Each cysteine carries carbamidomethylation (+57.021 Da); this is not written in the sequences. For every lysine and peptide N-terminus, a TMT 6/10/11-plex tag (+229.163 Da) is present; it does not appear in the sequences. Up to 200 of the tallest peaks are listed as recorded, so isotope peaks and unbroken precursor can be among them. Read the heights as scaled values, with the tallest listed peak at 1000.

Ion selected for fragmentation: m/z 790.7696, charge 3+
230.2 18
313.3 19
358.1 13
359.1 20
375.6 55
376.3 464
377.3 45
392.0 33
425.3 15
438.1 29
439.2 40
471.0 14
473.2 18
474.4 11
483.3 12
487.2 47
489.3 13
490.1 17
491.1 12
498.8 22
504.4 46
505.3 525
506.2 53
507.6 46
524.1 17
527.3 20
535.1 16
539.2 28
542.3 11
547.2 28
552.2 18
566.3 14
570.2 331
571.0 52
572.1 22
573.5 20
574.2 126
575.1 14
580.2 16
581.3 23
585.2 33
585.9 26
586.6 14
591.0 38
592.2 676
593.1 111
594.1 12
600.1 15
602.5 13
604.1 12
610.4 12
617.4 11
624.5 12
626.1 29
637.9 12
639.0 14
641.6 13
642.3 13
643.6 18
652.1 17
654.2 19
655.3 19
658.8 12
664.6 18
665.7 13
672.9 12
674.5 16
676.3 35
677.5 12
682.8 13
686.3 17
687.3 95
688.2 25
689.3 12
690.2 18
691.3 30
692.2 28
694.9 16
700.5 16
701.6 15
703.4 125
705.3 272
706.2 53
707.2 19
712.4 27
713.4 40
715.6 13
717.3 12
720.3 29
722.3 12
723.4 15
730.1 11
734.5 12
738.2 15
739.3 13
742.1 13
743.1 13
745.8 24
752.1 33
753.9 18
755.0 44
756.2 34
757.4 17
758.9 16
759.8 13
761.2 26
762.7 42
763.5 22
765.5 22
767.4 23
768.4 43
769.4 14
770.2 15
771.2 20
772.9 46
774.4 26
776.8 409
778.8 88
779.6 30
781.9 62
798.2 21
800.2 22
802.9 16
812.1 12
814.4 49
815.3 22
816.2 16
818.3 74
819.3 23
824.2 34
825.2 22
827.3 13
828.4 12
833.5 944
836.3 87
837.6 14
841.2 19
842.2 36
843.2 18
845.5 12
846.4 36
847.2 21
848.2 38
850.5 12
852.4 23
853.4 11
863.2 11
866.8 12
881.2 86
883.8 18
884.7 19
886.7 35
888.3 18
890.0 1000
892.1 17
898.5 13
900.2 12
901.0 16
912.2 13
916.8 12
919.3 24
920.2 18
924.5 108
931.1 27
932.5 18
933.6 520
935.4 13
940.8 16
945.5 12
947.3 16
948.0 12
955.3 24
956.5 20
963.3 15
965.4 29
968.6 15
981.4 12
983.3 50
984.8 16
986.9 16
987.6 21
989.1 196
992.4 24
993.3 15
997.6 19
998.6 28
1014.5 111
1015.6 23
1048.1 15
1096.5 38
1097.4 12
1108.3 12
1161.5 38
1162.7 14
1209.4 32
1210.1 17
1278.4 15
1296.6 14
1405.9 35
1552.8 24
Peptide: GPSVPFSIFDEFLLSEK
Confidence: very high
Modified residues: only the fixed ones; Chemical formula: C107[13C]8H174N20[15N]2O31; Mass error: -2.3 ppm; Cleavages seen: 11 of 16; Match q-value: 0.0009; Observed mass: 2369.287 Da; Stretches of unproven order: G1-V4, S7-I8, D10-E11
Fragment assignments: b14^2+ at 890.0, b13^2+ at 833.5, y3 at 592.2, y2 at 505.3, b15^2+ at 933.6, y1 at 376.3, b12^2+ at 776.8, b4 at 570.2, y4 at 705.3, b16-H2O^2+ at 989.1, y3-H2O at 574.2, b11^2+ at 703.4, b8 at 1014.5, y3 isotope at 593.1, b15-H2O^2+ at 924.5, y4-H2O at 687.3, y11^2+ at 778.8, y5 at 818.3, y2 isotope at 506.2, y4 isotope at 706.2, b4 isotope at 571.0, b6 at 814.4, y2-H2O at 487.2, y1 isotope at 377.3, b9 at 1161.5, y8 at 1209.4, y6 at 965.4, y4-H2O isotope at 688.2, b12 at 1552.8, b9^2+ at 581.3, b8 isotope at 1015.6, y5 isotope at 819.3, y12^2+ at 852.4, b6 isotope at 815.3, y3-H2O isotope at 575.1

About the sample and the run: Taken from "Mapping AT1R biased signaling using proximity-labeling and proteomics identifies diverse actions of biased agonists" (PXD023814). Sample organism: Homo sapiens. Sample details: material: cells (streptavidin-enriched proximity-labeled proteins); genotype: doxycycline-inducible AT1R-APEX overexpression; extract: biotin-streptavidin enrichment; method: TMT multiplexed labeling, Orbitrap. Digested with trypsin. Peptide fragmentation: CID. Expect fragment mass errors of up to 0.5 m/z.